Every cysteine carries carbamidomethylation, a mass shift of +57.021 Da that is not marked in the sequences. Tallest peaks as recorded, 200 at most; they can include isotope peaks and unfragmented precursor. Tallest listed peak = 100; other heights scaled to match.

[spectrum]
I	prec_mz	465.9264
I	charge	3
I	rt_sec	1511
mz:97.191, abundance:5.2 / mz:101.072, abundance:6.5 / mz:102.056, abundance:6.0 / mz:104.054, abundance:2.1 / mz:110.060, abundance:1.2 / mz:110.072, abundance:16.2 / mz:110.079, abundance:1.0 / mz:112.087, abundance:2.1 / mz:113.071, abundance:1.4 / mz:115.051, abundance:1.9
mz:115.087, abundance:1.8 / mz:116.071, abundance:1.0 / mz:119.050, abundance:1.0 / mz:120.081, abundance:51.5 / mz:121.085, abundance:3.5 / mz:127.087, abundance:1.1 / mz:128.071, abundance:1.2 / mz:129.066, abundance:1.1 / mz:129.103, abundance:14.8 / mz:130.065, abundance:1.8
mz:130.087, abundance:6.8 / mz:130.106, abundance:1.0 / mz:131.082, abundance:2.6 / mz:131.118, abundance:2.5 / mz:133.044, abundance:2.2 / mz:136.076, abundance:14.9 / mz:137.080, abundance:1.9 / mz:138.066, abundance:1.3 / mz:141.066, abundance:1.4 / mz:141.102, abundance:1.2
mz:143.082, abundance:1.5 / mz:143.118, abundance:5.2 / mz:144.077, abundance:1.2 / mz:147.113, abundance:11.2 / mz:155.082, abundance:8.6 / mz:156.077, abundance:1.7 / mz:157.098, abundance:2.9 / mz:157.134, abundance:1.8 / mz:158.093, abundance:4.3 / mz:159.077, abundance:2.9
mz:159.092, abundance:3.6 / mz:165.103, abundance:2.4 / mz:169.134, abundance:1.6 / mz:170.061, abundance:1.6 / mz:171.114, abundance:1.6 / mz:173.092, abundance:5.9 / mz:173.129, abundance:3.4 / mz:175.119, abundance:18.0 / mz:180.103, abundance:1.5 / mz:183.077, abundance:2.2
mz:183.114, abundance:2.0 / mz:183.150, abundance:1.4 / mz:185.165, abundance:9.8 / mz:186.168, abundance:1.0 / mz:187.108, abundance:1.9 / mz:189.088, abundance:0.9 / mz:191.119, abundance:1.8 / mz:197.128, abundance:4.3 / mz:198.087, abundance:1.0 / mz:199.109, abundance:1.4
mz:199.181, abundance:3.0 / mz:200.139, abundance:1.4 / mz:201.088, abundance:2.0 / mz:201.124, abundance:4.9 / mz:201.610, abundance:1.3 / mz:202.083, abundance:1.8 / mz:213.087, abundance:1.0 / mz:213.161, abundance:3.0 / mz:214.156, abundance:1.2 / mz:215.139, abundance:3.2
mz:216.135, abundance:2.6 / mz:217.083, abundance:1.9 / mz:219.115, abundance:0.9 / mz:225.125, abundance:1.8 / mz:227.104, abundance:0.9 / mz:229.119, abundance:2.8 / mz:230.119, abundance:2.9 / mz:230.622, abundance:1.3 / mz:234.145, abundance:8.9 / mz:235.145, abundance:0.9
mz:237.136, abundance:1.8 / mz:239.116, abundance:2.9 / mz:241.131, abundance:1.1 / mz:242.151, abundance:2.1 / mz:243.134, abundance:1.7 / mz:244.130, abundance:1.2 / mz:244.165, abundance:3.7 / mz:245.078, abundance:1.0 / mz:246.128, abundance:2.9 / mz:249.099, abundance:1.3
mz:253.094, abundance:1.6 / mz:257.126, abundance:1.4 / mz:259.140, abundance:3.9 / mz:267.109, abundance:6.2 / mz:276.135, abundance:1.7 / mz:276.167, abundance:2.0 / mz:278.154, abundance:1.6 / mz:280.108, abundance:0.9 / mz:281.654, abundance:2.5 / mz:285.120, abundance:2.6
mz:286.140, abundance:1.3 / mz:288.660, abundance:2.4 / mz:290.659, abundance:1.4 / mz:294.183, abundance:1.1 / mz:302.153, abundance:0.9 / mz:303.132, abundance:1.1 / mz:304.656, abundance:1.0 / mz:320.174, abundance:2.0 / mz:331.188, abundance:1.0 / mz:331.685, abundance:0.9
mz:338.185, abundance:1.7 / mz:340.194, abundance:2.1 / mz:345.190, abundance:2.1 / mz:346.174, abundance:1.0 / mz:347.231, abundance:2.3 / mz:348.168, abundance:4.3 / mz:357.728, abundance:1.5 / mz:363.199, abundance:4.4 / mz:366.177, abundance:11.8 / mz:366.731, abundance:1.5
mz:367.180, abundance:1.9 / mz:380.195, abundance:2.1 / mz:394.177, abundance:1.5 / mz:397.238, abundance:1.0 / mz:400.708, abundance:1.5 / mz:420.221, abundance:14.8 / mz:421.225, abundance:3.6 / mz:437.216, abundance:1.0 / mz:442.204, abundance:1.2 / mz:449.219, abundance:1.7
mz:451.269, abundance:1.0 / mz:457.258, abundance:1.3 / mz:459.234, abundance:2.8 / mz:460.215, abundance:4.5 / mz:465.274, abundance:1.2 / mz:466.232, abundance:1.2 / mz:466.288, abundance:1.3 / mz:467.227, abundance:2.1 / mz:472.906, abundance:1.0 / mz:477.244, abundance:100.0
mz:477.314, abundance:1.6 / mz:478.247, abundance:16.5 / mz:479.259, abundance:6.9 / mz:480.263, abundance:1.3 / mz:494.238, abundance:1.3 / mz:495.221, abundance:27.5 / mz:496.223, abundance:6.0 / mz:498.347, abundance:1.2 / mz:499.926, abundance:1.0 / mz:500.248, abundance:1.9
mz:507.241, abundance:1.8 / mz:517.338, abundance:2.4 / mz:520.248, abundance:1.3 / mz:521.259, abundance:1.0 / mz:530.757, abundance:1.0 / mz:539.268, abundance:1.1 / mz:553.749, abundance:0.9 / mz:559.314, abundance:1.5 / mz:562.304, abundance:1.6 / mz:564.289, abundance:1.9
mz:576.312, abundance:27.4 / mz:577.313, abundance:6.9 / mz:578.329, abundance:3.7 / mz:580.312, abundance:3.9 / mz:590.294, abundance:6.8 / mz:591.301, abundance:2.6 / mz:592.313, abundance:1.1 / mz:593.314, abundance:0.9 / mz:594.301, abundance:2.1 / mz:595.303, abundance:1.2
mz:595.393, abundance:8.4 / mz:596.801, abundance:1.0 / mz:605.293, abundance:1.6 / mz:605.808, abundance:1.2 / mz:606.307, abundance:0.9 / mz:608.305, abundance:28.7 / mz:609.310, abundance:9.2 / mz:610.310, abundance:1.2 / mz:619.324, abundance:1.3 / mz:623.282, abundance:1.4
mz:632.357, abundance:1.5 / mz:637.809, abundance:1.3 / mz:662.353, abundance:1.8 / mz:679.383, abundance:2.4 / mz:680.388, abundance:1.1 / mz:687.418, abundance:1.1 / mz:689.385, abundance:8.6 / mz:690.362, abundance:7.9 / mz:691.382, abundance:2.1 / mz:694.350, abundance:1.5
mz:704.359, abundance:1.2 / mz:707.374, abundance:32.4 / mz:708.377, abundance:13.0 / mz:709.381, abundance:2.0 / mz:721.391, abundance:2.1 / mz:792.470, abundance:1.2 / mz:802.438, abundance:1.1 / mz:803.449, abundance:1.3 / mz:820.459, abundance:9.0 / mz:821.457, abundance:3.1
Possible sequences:
1. EVHEIVLVGGSTR: 99%
PTMs: none | Calculated monoisotopic mass: 1394.7518 Da | Error: +4.0 ppm | Intensity explained: 59% | Cleavages seen: 11 of 12 | Protein match: ER protein gp78 (gp78, G8XSQ4) | Observed mass: 1394.757 Da
Fragment assignments:
y5	477.244
b6	707.374
b5	608.305
b4	495.221
y6	576.312
y1	175.119
y5 isotope	478.247
H immonium	110.072
y4	420.221
internal-VG-28	129.103
b6 isotope	708.377
b3	366.177
internal-IV-28	185.165
b5 isotope	609.310
b7	820.459
internal-VHEI	479.259
y6 isotope	577.313
b5-18	590.294
internal-HE	267.109
b4 isotope	496.223
a1	102.056
a2	201.124
y5-17	460.215
y3	363.199
y1-17	158.093
b3-18	348.168
a5	580.312
y2-17	259.140
y4 isotope	421.225
internal-EI-28	215.139
b7 isotope	821.457
internal-IV	213.161
y5-18^2+	230.119
internal-HE-28	239.116
internal-VG	157.098
y5-18	459.234
b2	229.119
b5-18 isotope	591.301
y6^2+	288.660
a6	679.383
R-17 immonium	112.087
internal-HEI	380.195
a4	467.227
y3-18	345.190
b6 2nd isotope	709.381
y2	276.167
internal-GG	115.051
b3 isotope	367.180
internal-GGS	202.083
internal-EI-18	225.125
internal-VH	237.136
internal-EI	243.134
a3	338.185
internal-HE-18	249.099
internal-VHEI isotope	480.263
y4-18^2+	201.610
y5-18^2+ isotope	230.622
b5 2nd isotope	610.310
internal-GGST	303.132
a6 isotope	680.388
internal-VG-28 isotope	130.106
y3-17	346.174
internal-IV-28 isotope	186.168
b5^2+	304.656
internal-ST	189.088

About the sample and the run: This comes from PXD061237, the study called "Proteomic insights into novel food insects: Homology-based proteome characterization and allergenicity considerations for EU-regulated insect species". Six edible insect species were profiled by nanoflow LC-MS/MS to build homology-based protein databases and detect allergens. The design compares species rather than treatments. Recorded for this sample: material: dried whole insect powder. The sample was digested using trypsin. Instrument | Q Exactive HF.